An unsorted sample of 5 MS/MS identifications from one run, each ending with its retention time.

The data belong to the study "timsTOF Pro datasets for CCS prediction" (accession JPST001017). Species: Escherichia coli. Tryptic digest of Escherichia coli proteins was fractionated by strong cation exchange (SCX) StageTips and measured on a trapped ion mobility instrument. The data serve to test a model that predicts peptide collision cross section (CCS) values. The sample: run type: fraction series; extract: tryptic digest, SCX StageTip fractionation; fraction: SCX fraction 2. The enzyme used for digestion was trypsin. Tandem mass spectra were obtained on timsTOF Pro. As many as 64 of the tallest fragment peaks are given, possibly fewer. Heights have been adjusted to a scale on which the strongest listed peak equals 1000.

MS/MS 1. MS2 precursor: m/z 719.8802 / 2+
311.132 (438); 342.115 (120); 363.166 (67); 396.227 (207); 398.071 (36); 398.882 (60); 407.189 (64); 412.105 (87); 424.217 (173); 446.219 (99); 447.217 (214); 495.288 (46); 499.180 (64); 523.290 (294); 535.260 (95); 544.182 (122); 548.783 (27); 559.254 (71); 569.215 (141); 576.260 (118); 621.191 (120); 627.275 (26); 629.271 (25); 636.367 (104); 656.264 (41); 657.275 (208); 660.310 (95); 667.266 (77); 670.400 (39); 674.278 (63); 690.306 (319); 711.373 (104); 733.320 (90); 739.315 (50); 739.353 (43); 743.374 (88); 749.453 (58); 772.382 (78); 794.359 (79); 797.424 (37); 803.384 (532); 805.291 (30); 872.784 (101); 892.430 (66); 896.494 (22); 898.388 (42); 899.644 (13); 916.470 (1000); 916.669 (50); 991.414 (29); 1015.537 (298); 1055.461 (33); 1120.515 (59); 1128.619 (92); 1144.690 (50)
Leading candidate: (-17.03)-QQALVLINEDNAK - 99%
Fragment annotation:
mz,ion
447.22,y4
576.26,y5
690.31,y6
803.38,y7
916.47,y8
1015.54,y9
1128.62,y10
311.13,b3
424.22,b4
523.29,b5
636.37,b6
749.45,b7
407.19,b4-NH3
495.29,a5
Retention time: 64.4 min

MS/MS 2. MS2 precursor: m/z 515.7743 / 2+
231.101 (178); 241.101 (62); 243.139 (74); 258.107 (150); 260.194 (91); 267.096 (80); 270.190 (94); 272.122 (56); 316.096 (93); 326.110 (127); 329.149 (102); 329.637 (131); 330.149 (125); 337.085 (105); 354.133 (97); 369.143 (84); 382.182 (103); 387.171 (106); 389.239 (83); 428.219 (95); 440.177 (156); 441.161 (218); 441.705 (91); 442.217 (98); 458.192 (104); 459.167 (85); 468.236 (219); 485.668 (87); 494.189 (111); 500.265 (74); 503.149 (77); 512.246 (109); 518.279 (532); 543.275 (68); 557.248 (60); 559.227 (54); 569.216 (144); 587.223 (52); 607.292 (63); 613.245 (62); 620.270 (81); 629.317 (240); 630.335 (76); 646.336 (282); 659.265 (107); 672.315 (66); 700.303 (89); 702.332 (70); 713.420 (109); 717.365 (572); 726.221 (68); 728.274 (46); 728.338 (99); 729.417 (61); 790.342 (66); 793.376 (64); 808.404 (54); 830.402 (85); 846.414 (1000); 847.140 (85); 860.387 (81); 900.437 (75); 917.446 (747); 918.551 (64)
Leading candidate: LAEAQEELK - 99%
Fragment annotation:
mz,ion
260.19,y2
389.24,y3
518.28,y4
646.34,y5
717.37,y6
846.41,y7
917.45,y8
500.27,y4-H2O
629.32,y5-NH3
900.44,y8-NH3
258.11,internal QE
272.12,internal AEA
Retention time: 30.3 min

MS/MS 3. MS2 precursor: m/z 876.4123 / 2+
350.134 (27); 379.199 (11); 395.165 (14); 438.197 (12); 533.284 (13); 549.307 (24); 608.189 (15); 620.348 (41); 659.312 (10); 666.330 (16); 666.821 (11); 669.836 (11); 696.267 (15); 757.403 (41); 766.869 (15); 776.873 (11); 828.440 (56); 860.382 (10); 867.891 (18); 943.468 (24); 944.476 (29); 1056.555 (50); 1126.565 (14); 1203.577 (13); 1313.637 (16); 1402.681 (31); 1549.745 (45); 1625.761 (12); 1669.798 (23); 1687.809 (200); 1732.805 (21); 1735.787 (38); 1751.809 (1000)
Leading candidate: SDFAQM(+15.99)LDAHANFLR - 99%
Fragment annotation:
mz,ion
549.31,y4
620.35,y5
757.40,y6
828.44,y7
943.47,y8
1056.56,y9
1203.58,y10
666.33,y11^2
1402.68,y12
1549.75,y13
350.13,b3
696.27,b6
1313.64,y11-H2O
766.87,y13-NH3^2
867.89,prec-NH3^2
1751.81,prec
395.17,internal DAHA
944.48,y8 isotope
Retention time: 65.6 min

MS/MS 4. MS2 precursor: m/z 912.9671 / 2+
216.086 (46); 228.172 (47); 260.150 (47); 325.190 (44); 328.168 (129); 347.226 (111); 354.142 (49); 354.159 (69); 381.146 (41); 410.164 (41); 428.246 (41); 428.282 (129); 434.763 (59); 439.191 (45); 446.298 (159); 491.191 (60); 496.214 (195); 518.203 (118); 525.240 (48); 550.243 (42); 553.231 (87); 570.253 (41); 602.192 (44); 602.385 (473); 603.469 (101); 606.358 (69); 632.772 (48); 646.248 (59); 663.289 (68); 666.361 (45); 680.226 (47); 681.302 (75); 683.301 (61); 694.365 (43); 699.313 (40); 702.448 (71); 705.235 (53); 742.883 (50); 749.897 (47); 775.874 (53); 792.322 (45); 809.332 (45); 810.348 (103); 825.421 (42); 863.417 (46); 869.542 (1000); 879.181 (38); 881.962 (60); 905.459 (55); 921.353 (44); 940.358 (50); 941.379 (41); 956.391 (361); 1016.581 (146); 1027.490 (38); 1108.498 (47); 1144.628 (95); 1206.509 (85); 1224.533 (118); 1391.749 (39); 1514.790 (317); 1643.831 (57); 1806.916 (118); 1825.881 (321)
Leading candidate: (-17.03)-QAQQGGQQM(+15.99)PAVGVVTVK - 99%
Fragment annotation:
mz,ion
347.23,y3
446.30,y4
602.39,y6
869.54,y9
1016.58,y10
1144.63,y11
1514.79,y15
439.19,b4
496.21,b5
553.23,b6
681.30,b7
956.39,b9
228.17,y2-H2O
428.28,y4-H2O
663.29,b7-H2O
792.32,b8-NH3
1206.51,b12-NH3
525.24,a6
Retention time: 49.7 min

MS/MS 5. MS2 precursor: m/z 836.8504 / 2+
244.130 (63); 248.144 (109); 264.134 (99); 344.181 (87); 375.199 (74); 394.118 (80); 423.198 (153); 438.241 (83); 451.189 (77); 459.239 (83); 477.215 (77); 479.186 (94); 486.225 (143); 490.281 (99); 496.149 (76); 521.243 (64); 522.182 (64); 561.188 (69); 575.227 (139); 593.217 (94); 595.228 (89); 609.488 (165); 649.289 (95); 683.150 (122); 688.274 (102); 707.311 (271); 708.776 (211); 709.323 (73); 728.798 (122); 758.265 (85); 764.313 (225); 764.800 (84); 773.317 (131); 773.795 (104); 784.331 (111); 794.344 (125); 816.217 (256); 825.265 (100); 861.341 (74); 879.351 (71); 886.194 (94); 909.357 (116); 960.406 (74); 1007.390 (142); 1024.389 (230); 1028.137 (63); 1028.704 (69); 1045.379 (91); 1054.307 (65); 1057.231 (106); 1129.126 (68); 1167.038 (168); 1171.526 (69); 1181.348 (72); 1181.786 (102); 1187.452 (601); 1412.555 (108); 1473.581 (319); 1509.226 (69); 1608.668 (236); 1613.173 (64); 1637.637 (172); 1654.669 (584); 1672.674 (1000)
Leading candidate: GAAGTQYDDSNM(+15.99)GQNK - 99%
Fragment annotation:
mz,ion
707.31,y6
794.34,y7
909.36,y8
1024.39,y9
1187.45,y10
708.78,y12^2
1473.58,y13
486.23,b6
649.29,b7
764.31,b8
879.35,b9
1412.56,b14
244.13,y2-NH3
1007.39,y9-NH3
728.80,y13-NH3^2
861.34,b9-H2O
1672.67,prec
394.12,internal YDD
522.18,internal QYDD
Retention time: 21.9 min